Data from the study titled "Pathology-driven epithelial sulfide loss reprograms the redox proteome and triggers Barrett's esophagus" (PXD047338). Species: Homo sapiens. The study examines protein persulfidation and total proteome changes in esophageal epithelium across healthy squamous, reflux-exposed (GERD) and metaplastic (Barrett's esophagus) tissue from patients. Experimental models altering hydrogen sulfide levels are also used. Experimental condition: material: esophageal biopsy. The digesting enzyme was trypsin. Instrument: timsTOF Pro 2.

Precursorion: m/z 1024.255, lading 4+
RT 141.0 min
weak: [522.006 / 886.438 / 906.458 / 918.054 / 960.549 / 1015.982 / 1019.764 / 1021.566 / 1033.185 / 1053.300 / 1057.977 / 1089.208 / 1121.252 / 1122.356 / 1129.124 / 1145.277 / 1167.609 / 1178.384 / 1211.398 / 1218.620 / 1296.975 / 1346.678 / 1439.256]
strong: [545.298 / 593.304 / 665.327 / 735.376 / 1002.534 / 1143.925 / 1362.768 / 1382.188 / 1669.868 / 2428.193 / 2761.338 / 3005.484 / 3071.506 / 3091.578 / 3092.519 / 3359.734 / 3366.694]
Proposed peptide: LPEEWSQ[Deamidated]WLGGSSWPGYVRPLPPAAIESPAVAAPAYSR
Probability: 35%
Lower-ranked matches: other, probability 65%
Measured neutral mass: 4092.991 Da
Interpreted peaks: {"593.304": "y5", "735.376": "y7 +AA", "1002.534": "y10 +PAV", "545.298": "y11^2 +S", "1218.620": "y12 +E", "1346.678": "b24^2", "1382.188": "b25^2 +A", "3005.484": "b27 +IE", "3092.519": "b28 +S", "3359.734": "b31 +PAV", "1019.764": "p-H2O^4"}